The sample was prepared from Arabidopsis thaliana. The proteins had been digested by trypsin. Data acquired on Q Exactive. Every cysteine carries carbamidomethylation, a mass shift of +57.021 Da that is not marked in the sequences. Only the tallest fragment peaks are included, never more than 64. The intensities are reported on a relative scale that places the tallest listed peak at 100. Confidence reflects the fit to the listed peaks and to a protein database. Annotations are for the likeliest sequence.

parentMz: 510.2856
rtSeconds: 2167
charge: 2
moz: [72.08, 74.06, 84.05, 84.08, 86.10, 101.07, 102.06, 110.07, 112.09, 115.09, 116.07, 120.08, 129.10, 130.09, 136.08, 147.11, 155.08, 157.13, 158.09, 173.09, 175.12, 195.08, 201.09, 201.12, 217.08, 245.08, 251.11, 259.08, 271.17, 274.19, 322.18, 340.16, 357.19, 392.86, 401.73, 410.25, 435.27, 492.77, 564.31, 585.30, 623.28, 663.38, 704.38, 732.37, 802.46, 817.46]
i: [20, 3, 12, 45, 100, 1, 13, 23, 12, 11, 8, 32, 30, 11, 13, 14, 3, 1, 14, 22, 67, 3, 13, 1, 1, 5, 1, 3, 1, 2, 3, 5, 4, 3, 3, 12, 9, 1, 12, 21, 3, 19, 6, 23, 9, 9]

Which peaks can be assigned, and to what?
175.12 -> y1 | 435.27 -> y3 | 564.31 -> y4 | 663.38 -> y5 | 410.25 -> y6^2+ | 201.09 -> b2 | 357.19 -> b3 | 585.30 -> b5 | 732.37 -> b6 | 158.09 -> y1-NH3 | 271.17 -> y2-NH3 | 802.46 -> y6-NH3 | 401.73 -> y6-NH3^2+ | 340.16 -> b3-NH3 | 173.09 -> a2 | 704.38 -> a6 | 72.08 -> Imm-V | 84.05 -> Imm-E-H2O | 86.10 -> Imm-L/I | 102.06 -> Imm-E | 112.09 -> Imm-R-NH3 | 120.08 -> Imm-F

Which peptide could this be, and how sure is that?
AERVEFIR - very strong, 99%

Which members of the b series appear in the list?
b2, b3, b5 and b6.

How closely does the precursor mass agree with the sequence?
Error in ppm: +0.7 (calculated m/z 510.2853).

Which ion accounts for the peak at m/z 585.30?
The signal at m/z 585.30 is annotated b5: the first 5 residues (AERVE), charge 1+.

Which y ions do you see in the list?
y1, y3, y4, y5 and y6.